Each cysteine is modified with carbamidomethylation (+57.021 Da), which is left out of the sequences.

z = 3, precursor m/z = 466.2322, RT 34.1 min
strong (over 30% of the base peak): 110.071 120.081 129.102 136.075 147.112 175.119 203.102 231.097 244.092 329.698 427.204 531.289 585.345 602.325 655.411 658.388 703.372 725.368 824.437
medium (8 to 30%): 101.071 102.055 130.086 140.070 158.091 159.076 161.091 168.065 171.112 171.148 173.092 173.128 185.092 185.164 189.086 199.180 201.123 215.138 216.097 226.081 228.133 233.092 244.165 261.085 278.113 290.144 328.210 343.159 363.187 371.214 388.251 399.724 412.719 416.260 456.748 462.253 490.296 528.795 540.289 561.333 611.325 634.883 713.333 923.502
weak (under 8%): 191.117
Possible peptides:
1) TENEVVNALHDR | 99%
Modifications: none | Formula: C57H93N19O22 | Precursor error: +0.4 ppm | Matched intensity: 33% | Bond coverage: 9 of 11 | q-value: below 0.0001 | From protein: Phosphoribosylformylglycinamidine synthase (A0A7M7QV66) | Residues: 131-142 | Protein's organism: Nasonia vitripennis | Neutral mass: 1395.675 Da
Peak assignments:
| m/z | ion |
|---|---|
| 203.102 | a2 |
| 725.368 | y6 |
| 824.437 | y7 |
| 175.119 | y1 |
| 231.097 | b2 |
| 427.204 | y3 |
| 110.071 | immonium H |
| 343.159 | internal NEV |
| 102.055 | immonium E |
| 611.325 | y5 |
| 540.289 | y4 |
| 923.502 | y8 |
| 412.719 | y7++ |
| 290.144 | y2 |
| 462.253 | y8++ |
| 363.187 | y6++ |
| 158.091 | y1-NH3 |

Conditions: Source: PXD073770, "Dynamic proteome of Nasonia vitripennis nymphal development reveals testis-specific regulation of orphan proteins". The sample under study is from Nasonia vitripennis. The protease here was trypsin. What were the spectra measured on? Q Exactive HF.